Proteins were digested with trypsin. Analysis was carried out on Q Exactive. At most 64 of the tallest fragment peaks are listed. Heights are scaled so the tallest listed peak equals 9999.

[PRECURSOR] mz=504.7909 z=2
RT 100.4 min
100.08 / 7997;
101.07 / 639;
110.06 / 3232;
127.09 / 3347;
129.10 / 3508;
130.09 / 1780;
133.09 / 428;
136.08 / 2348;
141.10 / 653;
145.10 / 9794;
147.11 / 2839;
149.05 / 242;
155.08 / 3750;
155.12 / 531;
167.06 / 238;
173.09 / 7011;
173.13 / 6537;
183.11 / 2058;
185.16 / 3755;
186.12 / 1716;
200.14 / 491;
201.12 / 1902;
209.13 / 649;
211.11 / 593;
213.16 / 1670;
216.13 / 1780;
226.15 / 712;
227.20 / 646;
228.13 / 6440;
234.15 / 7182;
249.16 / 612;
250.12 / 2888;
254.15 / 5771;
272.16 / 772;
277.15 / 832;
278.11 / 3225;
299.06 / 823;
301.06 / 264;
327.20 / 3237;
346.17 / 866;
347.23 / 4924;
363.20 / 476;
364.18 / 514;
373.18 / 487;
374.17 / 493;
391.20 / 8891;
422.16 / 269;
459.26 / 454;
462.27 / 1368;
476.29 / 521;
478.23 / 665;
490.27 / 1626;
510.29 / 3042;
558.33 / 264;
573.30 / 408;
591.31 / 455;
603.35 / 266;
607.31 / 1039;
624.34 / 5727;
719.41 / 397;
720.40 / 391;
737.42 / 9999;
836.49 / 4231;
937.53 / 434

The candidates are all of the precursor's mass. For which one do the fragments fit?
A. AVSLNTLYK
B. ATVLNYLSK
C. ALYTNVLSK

The answer is ATVLNYLSK, option B. Tally of matched b and y ions: 2 for A, 10 for B and 4 for C.

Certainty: 0.99
Peak identities: 129.10 y1-H2O, 130.09 y1-NH3, 136.08 immonium Y, 145.10 a2, 147.11 y1, 155.08 b2-H2O, 173.09 b2, 173.13 internal TV-CO, 183.11 internal TV-H2O, 185.16 internal VL-CO, 200.14 internal LN-CO, 201.12 internal TV, 213.16 internal VL, 216.13 y2-H2O, 228.13 internal LN, 234.15 y2, 249.16 internal YL-CO, 250.12 internal NY-CO, 254.15 b3-H2O, 272.16 b3, 277.15 internal YL, 278.11 internal NY, 327.20 internal VLN, 346.17 internal YLS-H2O, 347.23 y3, 364.18 internal YLS, 391.20 internal LNY, 478.23 internal NYLS, 490.27 internal VLNY, 510.29 y4, 607.31 y5-NH3, 624.34 y5, 719.41 y6-H2O, 720.40 y6-NH3, 737.42 y6, 836.49 y7, 937.53 y8